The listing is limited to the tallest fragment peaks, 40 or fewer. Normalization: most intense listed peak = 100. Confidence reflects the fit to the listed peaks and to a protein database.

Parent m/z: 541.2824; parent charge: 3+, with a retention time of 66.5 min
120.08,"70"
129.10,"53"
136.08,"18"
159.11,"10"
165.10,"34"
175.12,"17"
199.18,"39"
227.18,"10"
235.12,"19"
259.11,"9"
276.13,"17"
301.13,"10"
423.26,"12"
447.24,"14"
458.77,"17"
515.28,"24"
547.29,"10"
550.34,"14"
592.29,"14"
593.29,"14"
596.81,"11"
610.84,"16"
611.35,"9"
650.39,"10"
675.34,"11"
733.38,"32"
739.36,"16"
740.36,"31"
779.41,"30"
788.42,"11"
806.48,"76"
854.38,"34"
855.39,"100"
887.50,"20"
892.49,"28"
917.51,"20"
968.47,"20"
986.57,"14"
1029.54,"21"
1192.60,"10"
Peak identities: 129.10: a2; 136.08: imm. Y; 175.12: y1; 515.28: y8^2+; 550.34: y4; 593.29: b6; 596.81: y9^2+; 733.38: y12^2+; 779.41: y6; 892.49: y7; 1029.54: y8; 1192.60: y9
Potential peptides: {"GVSSVYHINDYLVR": 0.99}
Elemental formula: C73H112N20O22
Calculated mass: 1620.8260 Da
Error: -0.4 ppm
Intensity explained: 29%
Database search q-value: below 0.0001
Protein: DNA-directed RNA polymerase subunit (POLR1A, S8F472)
Organism: Toxoplasma gondii
Observed mass: 1620.825 Da
Likely also present: VSTLPHVVLLDSNAR (3+), giving 675.34: y6; 788.42: y7; 887.50: y8; 986.57: y9

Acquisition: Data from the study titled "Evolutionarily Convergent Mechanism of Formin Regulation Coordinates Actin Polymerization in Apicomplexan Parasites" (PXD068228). Derived from Toxoplasma gondii ME49. Conditions of this sample: strain: ME49; extract: in-gel tryptic digest. The sample was digested using trypsin. These spectra were measured on Orbitrap Eclipse.